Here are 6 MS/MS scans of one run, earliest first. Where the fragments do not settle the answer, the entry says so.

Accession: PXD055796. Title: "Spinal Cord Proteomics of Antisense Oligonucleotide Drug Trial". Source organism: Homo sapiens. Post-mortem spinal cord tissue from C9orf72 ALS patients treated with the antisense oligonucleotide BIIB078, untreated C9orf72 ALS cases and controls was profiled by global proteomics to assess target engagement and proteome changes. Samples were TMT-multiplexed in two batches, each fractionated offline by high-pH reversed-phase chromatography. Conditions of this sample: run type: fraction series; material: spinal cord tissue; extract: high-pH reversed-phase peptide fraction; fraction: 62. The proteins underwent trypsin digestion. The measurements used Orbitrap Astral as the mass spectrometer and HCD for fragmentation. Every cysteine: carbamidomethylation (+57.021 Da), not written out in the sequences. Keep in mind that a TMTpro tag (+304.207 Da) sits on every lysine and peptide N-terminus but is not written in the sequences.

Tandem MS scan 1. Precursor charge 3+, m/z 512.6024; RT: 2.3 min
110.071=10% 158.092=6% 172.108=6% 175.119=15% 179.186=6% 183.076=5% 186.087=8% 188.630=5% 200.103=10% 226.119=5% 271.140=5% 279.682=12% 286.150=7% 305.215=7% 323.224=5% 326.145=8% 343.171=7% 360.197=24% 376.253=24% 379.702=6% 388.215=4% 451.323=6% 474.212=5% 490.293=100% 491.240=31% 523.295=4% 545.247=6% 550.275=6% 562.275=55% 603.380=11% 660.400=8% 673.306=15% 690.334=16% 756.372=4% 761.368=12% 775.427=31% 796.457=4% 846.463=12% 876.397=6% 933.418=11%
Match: ANIGDAQAMGQR
Certainty: almost certain
Elemental formula: C56[13C]7H107N19[15N]2O21S
Precursor error: +0.5 ppm
Order taken from the database: G10-Q11
Assignments: 158.092 y1-17; 172.108 int. AQ-28; 175.119 y1; 186.087 int. GQ; 200.103 int. AQ; 271.140 int. AQA; 286.150 y2-17; 305.215 cleaved tag; 343.171 y3-17; 360.197 y3; 376.253 b1; 474.212 y4-17; 490.293 b2; 491.240 y4; 545.247 y5-17; 562.275 y5; 603.380 b3; 660.400 b4; 673.306 y6-17; 690.334 y6; 761.368 y7; 775.427 b5; 846.463 b6; 876.397 y8; 933.418 y9

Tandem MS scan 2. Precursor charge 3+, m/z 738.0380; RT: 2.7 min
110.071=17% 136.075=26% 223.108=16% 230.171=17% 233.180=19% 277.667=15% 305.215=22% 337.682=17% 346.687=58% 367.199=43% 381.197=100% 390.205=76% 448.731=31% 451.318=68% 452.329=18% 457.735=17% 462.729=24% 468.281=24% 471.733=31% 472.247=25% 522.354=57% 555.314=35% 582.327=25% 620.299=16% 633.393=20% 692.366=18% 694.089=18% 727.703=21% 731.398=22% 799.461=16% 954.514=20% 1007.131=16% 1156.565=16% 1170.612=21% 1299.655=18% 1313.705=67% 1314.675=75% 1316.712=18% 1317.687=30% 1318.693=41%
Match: YSHSYLSDSDTEAK selected as M+1
Certainty: almost certain
Elemental formula: C84[13C]14H149N19[15N]4O34
Order taken from the database: S7-D8, S9-E12
Assignments: 110.071 imm H; 136.075 imm Y; 305.215 cleaved tag; 337.682 b3-18^2; 346.687 b3^2; 381.197 b4-18^2; 390.205 b4^2; 451.318 y1; 462.729 b5-18^2; 468.281 b1; 471.733 b5^2; 522.354 y2; 555.314 b2; 620.299 b8-18^2; 633.393 y3-18; 692.366 b3; 954.514 y6; 1156.565 y8

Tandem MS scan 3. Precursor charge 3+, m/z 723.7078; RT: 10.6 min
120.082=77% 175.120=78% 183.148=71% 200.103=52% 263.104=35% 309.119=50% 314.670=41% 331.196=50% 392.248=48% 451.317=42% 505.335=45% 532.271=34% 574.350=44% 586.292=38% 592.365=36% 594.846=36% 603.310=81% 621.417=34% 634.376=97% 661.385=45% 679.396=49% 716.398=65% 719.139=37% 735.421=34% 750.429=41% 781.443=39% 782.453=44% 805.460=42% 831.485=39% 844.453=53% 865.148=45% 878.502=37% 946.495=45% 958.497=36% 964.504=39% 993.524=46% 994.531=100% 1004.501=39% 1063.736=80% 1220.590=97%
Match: SLSSAQADFNQLAELDR
Certainty: almost certain
Elemental formula: C86[13C]7H150N24[15N]2O33
Precursor error: -0.8 ppm
Order taken from the database: D8-F9, E14-D16
Assignments: 120.082 imm F; 175.120 y1; 200.103 int. AQ; 263.104 int. DF; 392.248 b1; 505.335 b2; 532.271 y4; 574.350 b3-18; 586.292 y5-17; 592.365 b3; 603.310 y5; 661.385 b4-18; 679.396 b4; 716.398 y6; 750.429 b5; 844.453 y7; 878.502 b6; 958.497 y8; 1220.590 y10

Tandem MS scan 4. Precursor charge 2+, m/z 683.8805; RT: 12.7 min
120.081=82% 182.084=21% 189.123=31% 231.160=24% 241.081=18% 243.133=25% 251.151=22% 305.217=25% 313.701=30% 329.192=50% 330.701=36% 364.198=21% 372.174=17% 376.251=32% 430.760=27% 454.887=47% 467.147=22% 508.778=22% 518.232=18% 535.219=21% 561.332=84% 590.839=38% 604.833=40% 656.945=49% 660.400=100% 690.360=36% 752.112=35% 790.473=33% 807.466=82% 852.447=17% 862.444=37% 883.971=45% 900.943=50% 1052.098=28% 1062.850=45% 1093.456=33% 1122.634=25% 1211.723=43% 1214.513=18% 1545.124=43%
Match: AGQVFLEELG
Certainty: almost certain
Elemental formula: C56[13C]7H100N12[15N]2O19
Precursor error: -0.0 ppm
Order taken from the database: G2-Q3, L6-E8, L9-G10
Assignments: 120.081 imm F; 189.123 y2; 305.217 cleaved tag; 372.174 int. LEE; 376.251 b1; 561.332 b3; 660.400 b4; 807.466 b5

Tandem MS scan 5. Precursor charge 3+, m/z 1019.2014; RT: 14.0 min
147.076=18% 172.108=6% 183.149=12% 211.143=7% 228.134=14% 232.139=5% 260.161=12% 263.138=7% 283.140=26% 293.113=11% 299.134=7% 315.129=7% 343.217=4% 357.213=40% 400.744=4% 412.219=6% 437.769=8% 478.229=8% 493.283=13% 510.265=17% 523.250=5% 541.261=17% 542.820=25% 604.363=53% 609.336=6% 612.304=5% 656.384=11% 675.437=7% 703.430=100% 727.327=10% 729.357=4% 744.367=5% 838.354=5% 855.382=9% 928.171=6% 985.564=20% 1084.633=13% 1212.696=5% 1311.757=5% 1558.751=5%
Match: AIDVPGQVQVYELQPSNLEADQPLQ
Certainty: highly likely
Elemental formula: C129[13C]7H216N32[15N]2O45
Precursor error: -0.3 ppm
Order taken from the database: A1-D3, P5-Q7, Y11-Q22
Assignments: 147.076 y1; 183.149 int. PL-28; 211.143 int. PL; 228.134 int. QV; 260.161 y2; 263.138 int. VY; 283.140 int. PGQ; 293.113 int. YE; 299.134 int. PSN; 315.129 int. ADQ; 357.213 y3; 412.219 int. PSNL; 510.265 int. PGQVQ; 541.261 int. PSNLE; 604.363 b3; 609.336 int. PGQVQV; 675.437 a4; 703.430 b4; 985.564 b7; 1084.633 b8; 1212.696 b9; 1311.757 b10

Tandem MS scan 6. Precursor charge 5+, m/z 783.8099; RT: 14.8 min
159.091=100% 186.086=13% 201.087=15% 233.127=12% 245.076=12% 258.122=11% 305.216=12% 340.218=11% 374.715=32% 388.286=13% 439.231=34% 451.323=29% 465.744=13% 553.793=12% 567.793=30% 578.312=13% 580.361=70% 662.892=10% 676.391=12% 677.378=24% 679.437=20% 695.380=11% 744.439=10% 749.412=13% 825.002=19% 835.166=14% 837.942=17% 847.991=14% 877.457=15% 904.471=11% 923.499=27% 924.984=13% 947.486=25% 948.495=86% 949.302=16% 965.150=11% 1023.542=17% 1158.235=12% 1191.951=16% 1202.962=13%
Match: DASVAEAWLLGQEPYLSSREIGQSVDEVEK selected as M+1
Certainty: about even
Other possibilities: DASVAEAWLLGQEPYLSSREIGQ(deam)SVDEVEK, less likely; DASVAEAWLLGQ(deam)EPYLSSREIGQSVDEVEK, less likely
A deamidated peptide is hard to tell from a heavier isotope of the unmodified one.
Assignments for the leading candidate: 159.091 imm W; 186.086 int. GQ; 201.087 int. AE; 245.076 int. DE; 258.122 int. AW; 305.216 cleaved tag; 340.218 y3^2; 451.323 y1; 578.312 b3; 580.361 y2; 677.378 b4; 679.437 y3; 695.380 y10-18^2; 837.942 y12-18^2; 877.457 b6; 923.499 y5; 924.984 y14-18^2; 948.495 b7